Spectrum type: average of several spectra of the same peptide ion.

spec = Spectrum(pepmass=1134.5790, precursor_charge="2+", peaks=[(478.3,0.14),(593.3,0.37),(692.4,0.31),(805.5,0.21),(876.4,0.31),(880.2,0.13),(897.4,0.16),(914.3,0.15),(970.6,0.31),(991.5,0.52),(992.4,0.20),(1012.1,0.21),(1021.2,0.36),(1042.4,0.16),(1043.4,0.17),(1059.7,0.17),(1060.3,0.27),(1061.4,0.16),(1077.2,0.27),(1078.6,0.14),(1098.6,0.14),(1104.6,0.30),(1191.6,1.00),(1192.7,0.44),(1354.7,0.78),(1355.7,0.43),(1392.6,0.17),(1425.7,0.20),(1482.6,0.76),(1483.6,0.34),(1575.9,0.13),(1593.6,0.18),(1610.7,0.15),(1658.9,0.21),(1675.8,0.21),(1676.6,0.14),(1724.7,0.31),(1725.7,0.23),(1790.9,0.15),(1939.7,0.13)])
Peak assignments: y4 = 478.3 | y5 = 593.3 | y6 = 692.4 | y7 = 805.5 | y8 = 876.4 | y9 = 991.5 | y10 = 1104.6 | y11 = 1191.6 | y12 = 1354.7 | y13 = 1425.7 | y14 = 1482.6 | y15 = 1610.7 | y16 = 1724.7 | y18(2+) = 970.6 | y19(2+) = 1021.2 | b9 = 914.3 | b13 = 1392.6 | b16 = 1675.8 | b17 = 1790.9 | y19-H2O(2+) = 1012.1 | b9-NH3 = 897.4 | b16-NH3 = 1658.9 | y9 13C = 992.4 | y11 13C = 1192.7 | y12 13C = 1355.7 | y14 13C = 1483.6 | y16 13C = 1725.7
Candidates, best first: {"NLTSQNQGAYSLDALVDFLAK": "confident, 99%"}
Protein match: Homoserine dehydrogenase (hom6, O94671); Species: Schizosaccharomyces pombe

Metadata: Source organism: Schizosaccharomyces pombe. Precursors were fragmented using CID. Fragment tolerance: 0.5 m/z.